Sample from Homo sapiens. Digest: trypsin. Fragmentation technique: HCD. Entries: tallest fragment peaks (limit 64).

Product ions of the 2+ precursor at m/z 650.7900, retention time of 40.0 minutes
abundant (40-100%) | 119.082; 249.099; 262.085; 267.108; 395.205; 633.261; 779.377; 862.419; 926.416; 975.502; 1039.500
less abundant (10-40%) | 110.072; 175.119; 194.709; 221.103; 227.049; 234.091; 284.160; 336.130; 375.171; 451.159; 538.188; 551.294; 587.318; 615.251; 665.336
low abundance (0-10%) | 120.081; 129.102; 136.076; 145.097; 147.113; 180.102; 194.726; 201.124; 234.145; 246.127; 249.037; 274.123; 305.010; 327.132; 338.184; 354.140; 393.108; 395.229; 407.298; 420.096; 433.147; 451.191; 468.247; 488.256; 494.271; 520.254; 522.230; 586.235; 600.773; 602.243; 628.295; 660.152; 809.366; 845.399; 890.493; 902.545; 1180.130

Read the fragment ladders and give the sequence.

The precursor at m/z 650.7900 with charge 2+ has a neutral mass of 1299.565 Da.

From a start of water plus a proton (19.018), the y ions read from the C-terminal end:
y1 175.119: +156.101 = R
y2 338.184: +163.065 = Y
y3 395.205: +57.021 = G
y4 494.271: +99.066 = V
y5 551.294: +57.023 = G
y6 665.336: +114.042 = N
y7 779.377: +114.041 = N
y8 926.416: +147.039 = M(+15.99)
y9 1039.500: +113.084 = L/I
What is left from the last y ion to MH+: 261.07 = a gap, perhaps C(+57.02) + T, or M(+15.99) + N

From a start of one proton (1.007), the b ions read from the N-terminal end:
b2 262.085: +261.078 = a gap, perhaps C(+57.02) + T, or M(+15.99) + N
b3 375.171: +113.086 = L/I

Together the steps give [261.078]LM(ox)NNGVGYR, with each open stretch written as its mass. Read L as L or I.

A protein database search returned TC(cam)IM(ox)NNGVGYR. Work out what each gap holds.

261.078: TC(cam), 261.078 by calculation
Its calculated mass is 1299.570 Da, and the precursor gives 1299.565.

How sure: 0.99
Fragment assignments: {"imm(Y)": 136.08, "y(1)": 175.12, "a(2)": 234.09, "b(2)": 262.09, "y(2)": 338.18, "b(3)": 375.17, "y(3)": 395.21, "y(9)-CH4SO++": 488.26, "y(4)": 494.27, "y(9)++": 520.25, "y(5)": 551.29, "y(6)": 665.34, "y(7)": 779.38, "y(8)-CH4SO": 862.42, "y(8)": 926.42, "y(9)-CH4SO": 975.50, "y(9)": 1039.50}